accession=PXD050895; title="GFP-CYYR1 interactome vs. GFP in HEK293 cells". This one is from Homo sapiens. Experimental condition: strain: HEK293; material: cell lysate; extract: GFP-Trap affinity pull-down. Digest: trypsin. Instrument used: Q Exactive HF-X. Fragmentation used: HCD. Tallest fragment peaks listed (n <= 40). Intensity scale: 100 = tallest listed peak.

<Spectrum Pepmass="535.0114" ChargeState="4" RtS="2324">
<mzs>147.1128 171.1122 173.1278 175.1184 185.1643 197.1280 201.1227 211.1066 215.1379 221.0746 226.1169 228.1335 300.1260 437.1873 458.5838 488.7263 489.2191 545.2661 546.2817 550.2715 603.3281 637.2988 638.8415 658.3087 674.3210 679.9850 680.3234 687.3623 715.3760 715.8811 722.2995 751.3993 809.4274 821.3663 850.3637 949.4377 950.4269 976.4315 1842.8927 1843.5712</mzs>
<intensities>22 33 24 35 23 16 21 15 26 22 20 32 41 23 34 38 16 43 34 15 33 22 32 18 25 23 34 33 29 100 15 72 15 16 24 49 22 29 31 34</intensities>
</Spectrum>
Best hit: VQERYDSAVLGTMHLHHGS [0.90]
Calculated monoisotopic mass: 2136.0171 Da
Error: -0.3 ppm
Cleavages seen: 8 of 18
Protein: Ankyrin repeat domain-containing protein 10 (ANKRD10, Q9NXR5)
Neutral mass: 2136.016 Da
Peak assignments: 300.1260 [y3], 437.1873 [y4], 550.2715 [y5], 976.4315 [y9], 488.7263 [y9++], 545.2661 [y10++], 637.2988 [y17+++], 679.9850 [y18+++], 228.1335 [b2], 949.4377 [b8], 211.1066 [b2-NH3], 680.3234 [y18+++ isotope]